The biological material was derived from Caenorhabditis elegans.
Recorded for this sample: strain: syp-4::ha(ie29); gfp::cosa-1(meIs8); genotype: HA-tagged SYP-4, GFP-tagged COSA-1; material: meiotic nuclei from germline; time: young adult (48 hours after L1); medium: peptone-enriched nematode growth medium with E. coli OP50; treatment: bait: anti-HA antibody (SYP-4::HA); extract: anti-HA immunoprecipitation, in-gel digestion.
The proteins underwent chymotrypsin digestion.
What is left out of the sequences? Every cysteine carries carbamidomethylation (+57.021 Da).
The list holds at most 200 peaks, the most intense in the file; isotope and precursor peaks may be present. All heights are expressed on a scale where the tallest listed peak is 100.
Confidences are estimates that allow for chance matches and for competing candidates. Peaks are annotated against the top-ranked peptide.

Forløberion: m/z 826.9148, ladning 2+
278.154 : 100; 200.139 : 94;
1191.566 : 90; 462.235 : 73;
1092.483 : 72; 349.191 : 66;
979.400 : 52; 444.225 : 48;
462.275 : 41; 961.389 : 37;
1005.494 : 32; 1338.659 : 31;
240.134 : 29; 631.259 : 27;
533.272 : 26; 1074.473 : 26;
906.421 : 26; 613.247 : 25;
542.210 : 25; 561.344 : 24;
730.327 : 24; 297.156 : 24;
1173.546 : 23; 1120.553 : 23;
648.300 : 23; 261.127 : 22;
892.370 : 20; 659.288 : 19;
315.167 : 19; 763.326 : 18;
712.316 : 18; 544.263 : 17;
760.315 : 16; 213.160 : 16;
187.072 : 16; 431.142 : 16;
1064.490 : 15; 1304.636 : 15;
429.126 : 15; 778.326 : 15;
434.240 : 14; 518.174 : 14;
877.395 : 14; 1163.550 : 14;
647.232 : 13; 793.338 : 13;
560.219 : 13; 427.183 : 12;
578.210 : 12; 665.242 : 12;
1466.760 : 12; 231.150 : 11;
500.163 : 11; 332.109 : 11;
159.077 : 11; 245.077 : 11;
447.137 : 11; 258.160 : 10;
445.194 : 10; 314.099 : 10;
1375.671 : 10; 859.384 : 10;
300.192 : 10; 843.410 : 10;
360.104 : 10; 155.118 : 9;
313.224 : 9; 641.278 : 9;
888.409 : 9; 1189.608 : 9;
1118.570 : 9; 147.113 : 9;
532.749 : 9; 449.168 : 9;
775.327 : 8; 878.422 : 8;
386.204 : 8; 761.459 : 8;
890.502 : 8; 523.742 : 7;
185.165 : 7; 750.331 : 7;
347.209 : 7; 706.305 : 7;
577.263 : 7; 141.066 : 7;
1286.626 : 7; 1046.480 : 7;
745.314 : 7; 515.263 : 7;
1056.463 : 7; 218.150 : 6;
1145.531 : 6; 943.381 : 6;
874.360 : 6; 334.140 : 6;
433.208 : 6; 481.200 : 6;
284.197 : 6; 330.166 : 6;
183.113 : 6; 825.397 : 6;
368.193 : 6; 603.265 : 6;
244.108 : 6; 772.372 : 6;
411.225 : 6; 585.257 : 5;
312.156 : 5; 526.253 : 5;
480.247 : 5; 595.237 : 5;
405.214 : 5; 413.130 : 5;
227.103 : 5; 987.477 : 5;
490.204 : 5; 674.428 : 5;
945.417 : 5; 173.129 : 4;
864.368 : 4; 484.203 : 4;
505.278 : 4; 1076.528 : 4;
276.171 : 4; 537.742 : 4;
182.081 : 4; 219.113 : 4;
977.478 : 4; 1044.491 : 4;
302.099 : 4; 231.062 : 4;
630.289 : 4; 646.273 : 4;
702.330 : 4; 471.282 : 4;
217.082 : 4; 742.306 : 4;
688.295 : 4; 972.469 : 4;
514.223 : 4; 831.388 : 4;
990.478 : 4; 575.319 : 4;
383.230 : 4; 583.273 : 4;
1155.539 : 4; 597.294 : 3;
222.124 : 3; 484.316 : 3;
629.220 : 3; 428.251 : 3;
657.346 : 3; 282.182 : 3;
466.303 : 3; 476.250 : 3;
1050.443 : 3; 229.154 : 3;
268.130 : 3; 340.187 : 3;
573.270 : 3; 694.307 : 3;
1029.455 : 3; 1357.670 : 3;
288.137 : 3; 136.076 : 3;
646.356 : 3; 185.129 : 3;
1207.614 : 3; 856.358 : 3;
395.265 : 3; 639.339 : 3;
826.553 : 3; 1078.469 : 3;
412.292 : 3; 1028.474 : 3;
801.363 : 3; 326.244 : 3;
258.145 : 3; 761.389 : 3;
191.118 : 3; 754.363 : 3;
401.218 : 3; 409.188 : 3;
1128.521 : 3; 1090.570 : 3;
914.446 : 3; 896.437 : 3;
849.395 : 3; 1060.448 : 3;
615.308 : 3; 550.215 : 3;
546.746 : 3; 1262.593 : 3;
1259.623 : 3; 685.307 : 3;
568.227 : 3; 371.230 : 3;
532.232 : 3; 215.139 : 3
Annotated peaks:
- y2, 278.15
- y3, 349.19
- y4, 462.28
- y5, 561.34
- y6, 674.43
- y7, 761.46
- y8, 890.50
- y10, 1120.55
- y12, 1338.66
- y13, 1466.76
- b2, 187.07
- b3, 315.17
- b4, 462.24
- b5, 533.27
- b6, 648.30
- b7, 763.33
- b8, 892.37
- b9, 979.40
- b9 2+, 490.20
- b10, 1092.48
- b10 2+, 546.75
- b12, 1304.64
- b13, 1375.67
- y2-NH3, 261.13
- b3-H2O, 297.16
- b4-H2O, 444.23
- b5-H2O, 515.26
- b6-H2O, 630.29
- b7-H2O, 745.31
- b8-H2O, 874.36
- b9-H2O, 961.39
- b9-H2O 2+, 481.20
- b10-H2O, 1074.47
- b10-H2O 2+, 537.74
- b11-H2O, 1173.55
- b12-H2O, 1286.63
- b13-H2O, 1357.67
- a2, 159.08
- a4, 434.24
- a5, 505.28
- a8, 864.37
- a10, 1064.49
- int(IA), 185.13
- int(IV-CO), 185.17
- int(FA-CO), 191.12
- int(AK), 200.14
- int(IV), 213.16
- int(ES), 217.08
- int(FA), 219.11
- int(DD), 231.06
- int(EK-H2O), 240.13
- int(DE), 245.08
- int(EK), 258.15
- int(KF), 276.17
- int(SIV-H2O), 282.18
- int(VIA), 284.20
- int(SIV), 300.19
- int(ADD), 302.10
- int(ESI-H2O), 312.16
- int(IAK), 313.22
- int(DES-H2O), 314.10
- int(IVI), 326.24
- int(ESI), 330.17
- int(DES), 332.11
- int(FAD), 334.14
- int(KFA), 347.21
- int(DDE), 360.10
- int(EKF), 405.21
- int(VIAK), 412.29
- int(ADDE), 431.14
- int(DESI), 445.19
- int(DDES), 447.14
- int(FADD), 449.17
- int(EKFA), 476.25
Putative IDs:
#1 GEKFADDESIVIAKM | 99%
Chemical formula: C72H117N17O25S
Calculated mass: 1651.8127 Da
Error: +1.4 ppm
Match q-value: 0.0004
From protein: Protein disulfide-isomerase 2 (pdi-2, Q17770)
Order not fixed by the main ion series: G1-E2, K14-M15